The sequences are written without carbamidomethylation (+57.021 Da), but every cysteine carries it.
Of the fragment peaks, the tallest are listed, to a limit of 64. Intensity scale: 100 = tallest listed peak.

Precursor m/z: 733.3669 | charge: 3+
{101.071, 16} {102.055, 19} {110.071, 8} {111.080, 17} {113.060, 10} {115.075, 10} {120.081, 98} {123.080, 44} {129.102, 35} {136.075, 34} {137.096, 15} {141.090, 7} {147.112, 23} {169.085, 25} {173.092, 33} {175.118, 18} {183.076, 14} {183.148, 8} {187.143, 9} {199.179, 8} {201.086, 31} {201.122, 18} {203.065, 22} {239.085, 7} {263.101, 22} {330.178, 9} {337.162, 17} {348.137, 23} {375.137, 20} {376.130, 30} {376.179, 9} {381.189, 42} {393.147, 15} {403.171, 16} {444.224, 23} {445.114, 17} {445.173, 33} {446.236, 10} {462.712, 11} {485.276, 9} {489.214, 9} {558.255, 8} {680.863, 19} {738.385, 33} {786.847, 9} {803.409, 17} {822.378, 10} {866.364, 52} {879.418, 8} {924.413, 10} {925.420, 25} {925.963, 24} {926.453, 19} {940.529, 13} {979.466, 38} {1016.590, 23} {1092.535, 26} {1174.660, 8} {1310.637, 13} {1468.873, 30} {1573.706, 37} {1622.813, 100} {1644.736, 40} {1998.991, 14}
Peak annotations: 147.11 (y1 +K), 1016.59 (y9), 1174.66 (y11 +GT), 680.86 (y13(2+) +AD), 738.39 (y14(2+) +D), 1622.81 (y15 +F), 925.96 (y17(2+) +DL), 201.09 (b2 +EA), 129.10 (y1-H2O), 183.08 (b2-H2O), 445.17 (b4-H2O), 558.26 (b5-H2O), 102.06 (a1), 173.09 (a2), 120.08 (imm. F)
Best match: EAFDLFDADGTGTIDIKELK
Estimated confidence: 90%
PTMs: none | Theoretical neutral mass: 2197.0790 Da | Error: -0.1 ppm | Bonds covered: 8 of 19 | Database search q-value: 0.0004 | Neutral mass: 2197.079 Da | Order taken from the database: E1-A2, D4-L5, A8-D9, G10-T11, G12-L19

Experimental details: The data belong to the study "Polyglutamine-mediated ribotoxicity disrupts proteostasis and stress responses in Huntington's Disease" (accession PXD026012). The study covers Homo sapiens and Mus musculus. Sample conditions: method: HCD, Orbitrap MS/MS peak list (MaxQuant). For digestion, trypsin was used. Fragment m/z values are singly charged equivalents where a charge could be assigned, and as recorded otherwise.